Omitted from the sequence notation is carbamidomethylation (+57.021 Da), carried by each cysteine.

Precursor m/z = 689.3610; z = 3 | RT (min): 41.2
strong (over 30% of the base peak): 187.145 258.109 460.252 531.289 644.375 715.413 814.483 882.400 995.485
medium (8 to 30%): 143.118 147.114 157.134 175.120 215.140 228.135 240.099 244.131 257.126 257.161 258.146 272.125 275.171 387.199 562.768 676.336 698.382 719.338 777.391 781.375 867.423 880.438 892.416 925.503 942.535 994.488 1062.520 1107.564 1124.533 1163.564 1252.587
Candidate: GAEFDKAYIEQVALAGQQK (99%)
PTMs: none; Elemental formula: C92H144N24O30; Mass error: +6.4 ppm; Share of listed intensity explained: 71%; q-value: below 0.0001; Precursor neutral mass: 2065.061 Da; Residues the ladder does not order: G1-E3, F4-A7, G16-Q17
What each peak is: 147.114 (y1) | 228.135 (int. QV) | 240.099 (b3-H2O) | 244.131 (int. DK) | 257.126 (int. QQ) | 257.161 (y2-H2O) | 258.109 (b3) | 258.146 (y2-NH3) | 275.171 (y2) | 460.252 (y4) | 531.289 (y5) | 562.768 (b10²⁺) | 644.375 (y6) | 676.336 (b12²⁺) | 698.382 (y7-NH3) | 715.413 (y7) | 719.338 (b7) | 814.483 (y8) | 882.400 (b8) | 942.535 (y9) | 995.485 (b9) | 1124.533 (b10) | 1252.587 (b11)

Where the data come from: Species sampled: Burkholderia sp. H5.7(2011). Proteins were subjected to digestion with trypsin. Recorded on Q Exactive.